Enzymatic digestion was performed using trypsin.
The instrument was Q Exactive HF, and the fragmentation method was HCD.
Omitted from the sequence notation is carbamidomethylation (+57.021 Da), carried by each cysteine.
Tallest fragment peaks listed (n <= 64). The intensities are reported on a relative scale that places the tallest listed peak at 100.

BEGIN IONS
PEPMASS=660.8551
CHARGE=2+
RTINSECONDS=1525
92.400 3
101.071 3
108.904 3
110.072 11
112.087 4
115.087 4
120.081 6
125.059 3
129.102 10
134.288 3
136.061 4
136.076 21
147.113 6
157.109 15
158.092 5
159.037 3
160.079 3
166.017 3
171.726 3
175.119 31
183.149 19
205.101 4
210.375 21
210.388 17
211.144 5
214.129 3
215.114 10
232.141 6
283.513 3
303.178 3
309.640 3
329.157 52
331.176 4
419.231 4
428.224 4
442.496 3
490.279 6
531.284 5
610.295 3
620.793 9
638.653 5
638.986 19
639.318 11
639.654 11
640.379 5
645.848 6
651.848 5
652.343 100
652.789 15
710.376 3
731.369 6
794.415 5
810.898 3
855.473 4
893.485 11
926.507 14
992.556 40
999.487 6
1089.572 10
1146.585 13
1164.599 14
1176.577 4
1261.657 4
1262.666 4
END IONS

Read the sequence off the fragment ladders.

Precursor m/z 660.8551 at 2+ works out to 1319.696 Da neutral mass.

Reading the y ions from the C-terminus, with water plus a proton (19.018) as the start:
y1 175.119: +156.101 = R
y2 232.141: +57.022 = G
y 610.295: +378.154 = a gap, left open
y 794.415: +184.120 = a mass that would fit A + L/I
y 893.485: +99.070 = V
y 992.556: +99.071 = V
y 1164.599: +172.043 = a mass that would fit D + G
Last y ion to MH+: 156.10 = R

The b-ion series, read from the N-terminus, with a start of 1.007 (one proton):
b2 214.129: +213.122 = a mass that would fit G + R, or N + V
b3 329.157: +115.028 = D
b4 428.224: +99.067 = V
b6 640.379: +212.155 = a mass that would fit L/I + V
b 855.473: +215.094 = a mass that would fit N + T, or Q + S
b 926.507: +71.034 = A
b 1089.572: +163.065 = Y
b 1146.585: +57.013 = G
From the final b ion to the whole peptide (MH+ minus water): 156.11 = R

Joining the ladders at b 214.129 and y 1164.599: 57.02 = G
Joining the ladders at b 640.379 and y 794.415: 113.08 = L/I
Joining the ladders at b 640.379 and y 610.295: 71.04 = A
Joining the ladders at b 855.473 and y 610.295: 144.06 = a mass that would fit G + S

Result: RGDVVLA<144.06>AYGR, incomplete where a mass is shown. Leu and Ile weigh the same, so both are written L.

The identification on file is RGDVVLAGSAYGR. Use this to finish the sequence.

The gap of 144.06 is GS, calculated 144.053.
Its calculated mass is 1319.695 Da, and the precursor gives 1319.696.

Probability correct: 0.99
Annotated peaks: imm. R-NH3 at 112.087, imm. Y at 136.076, y1-H2O at 157.109, y1-NH3 at 158.092, y1 at 175.119, b2 at 214.129, y2-NH3 at 215.114, y2 at 232.141, b3 at 329.157, b9-H2O++ at 419.231, b4 at 428.224, y6 at 610.295, b6 at 640.379, precursor-H2O++ at 651.848, precursor-NH3++ at 652.343, y8 at 794.415, b9 at 855.473, y9 at 893.485, b10 at 926.507, y10 at 992.556, b11 at 1089.572, b12 at 1146.585, y12 at 1164.599